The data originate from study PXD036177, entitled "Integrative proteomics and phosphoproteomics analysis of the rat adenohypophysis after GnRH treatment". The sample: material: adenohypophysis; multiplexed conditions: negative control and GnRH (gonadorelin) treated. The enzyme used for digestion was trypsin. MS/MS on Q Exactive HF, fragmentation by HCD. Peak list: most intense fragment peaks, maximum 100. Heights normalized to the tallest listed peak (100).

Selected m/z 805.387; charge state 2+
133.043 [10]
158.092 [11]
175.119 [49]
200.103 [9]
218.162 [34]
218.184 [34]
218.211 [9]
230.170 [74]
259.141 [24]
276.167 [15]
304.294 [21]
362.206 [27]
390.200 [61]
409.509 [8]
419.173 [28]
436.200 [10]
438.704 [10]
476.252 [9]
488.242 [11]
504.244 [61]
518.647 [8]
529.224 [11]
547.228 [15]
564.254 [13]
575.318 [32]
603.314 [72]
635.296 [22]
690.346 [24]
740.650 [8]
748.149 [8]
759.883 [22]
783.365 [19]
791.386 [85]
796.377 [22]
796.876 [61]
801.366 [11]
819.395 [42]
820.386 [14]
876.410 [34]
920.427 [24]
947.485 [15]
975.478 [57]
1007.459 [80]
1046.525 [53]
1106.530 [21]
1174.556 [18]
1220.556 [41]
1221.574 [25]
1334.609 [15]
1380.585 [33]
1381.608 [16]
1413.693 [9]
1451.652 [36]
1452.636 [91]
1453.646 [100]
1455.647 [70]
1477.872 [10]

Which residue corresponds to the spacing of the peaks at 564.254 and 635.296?
The gap comes to 71.042. The residue that fits is alanine (A), residue mass 71.037.

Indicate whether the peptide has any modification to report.
Modified: yes (a TMT 6/10/11-plex tag on the N-terminus, carbamidomethylation on C1 and carbamidomethylation on C10).

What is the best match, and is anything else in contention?
#1 [TMT6plex]-C[Carbamidomethyl]NVSEGVAQC[Carbamidomethyl]TR	0.99

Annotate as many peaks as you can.
- 133.043: immonium C(cam)
- 158.092: y1-NH3
- 175.119: y1
- 200.103: int(AQ)
- 230.170: intact tag
- 259.141: y2-NH3
- 276.167: y2
- 362.206: a1
- 390.200: b1
- 419.173: y3-NH3
- 436.200: y3
- 476.252: a2
- 504.244: b2
- 547.228: y4-NH3
- 564.254: y4
- 575.318: a3
- 603.314: b3
- 635.296: y5
- 690.346: b4
- 791.386: y7
- 796.377: prec-H2O++
- 796.876: prec-NH3++
- 819.395: b5
- 876.410: b6
- 920.427: y8
- 947.485: a7
- 975.478: b7
- 1007.459: y9
- 1046.525: b8
- 1106.530: y10
- 1220.556: y11
- 1334.609: b10

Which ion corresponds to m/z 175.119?
Identity of m/z 175.119: y1 - the last residue (R), charge 1+.